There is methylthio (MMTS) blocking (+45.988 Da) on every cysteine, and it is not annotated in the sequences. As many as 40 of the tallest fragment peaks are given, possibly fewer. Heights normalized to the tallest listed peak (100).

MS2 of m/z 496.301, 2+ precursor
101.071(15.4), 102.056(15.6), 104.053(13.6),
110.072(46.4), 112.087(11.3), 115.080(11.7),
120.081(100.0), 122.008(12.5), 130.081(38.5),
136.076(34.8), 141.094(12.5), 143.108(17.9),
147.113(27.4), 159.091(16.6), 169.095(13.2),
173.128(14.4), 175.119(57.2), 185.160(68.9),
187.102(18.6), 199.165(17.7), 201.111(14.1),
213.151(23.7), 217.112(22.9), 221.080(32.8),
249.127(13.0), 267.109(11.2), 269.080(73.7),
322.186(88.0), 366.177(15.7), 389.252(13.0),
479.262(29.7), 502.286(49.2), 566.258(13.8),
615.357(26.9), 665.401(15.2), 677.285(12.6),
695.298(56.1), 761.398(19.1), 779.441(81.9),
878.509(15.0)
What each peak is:
y1: 175.119
y3: 389.252
y5: 665.401
y6: 779.441
y7: 878.509
imm. R-NH3: 112.087
imm. Y: 136.076
Possible identities: {"IVNYILTR": "near certain"}
Modified residues: none; Formula: C46H78N12O12; Calculated monoisotopic mass: 990.5862 Da; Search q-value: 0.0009; Precursor neutral mass: 990.587 Da; Order not fixed by the main ion series: Y4-I5, L6-T7
Probably co-isolated: HEVLPANLIQAQR/3 at m/z 496.95, with b2 267.109, b3 366.177, b4 479.262, y5 615.357, b7 761.398

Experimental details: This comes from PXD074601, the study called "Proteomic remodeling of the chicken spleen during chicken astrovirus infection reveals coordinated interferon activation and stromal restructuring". The origin of the sample is Gallus gallus. Conditions of this sample: strain: specific-pathogen-free White Leghorn; material: spleen; time: 4 days post-infection. Digestion of the proteins employed trypsin. The spectra were recorded on Q Exactive.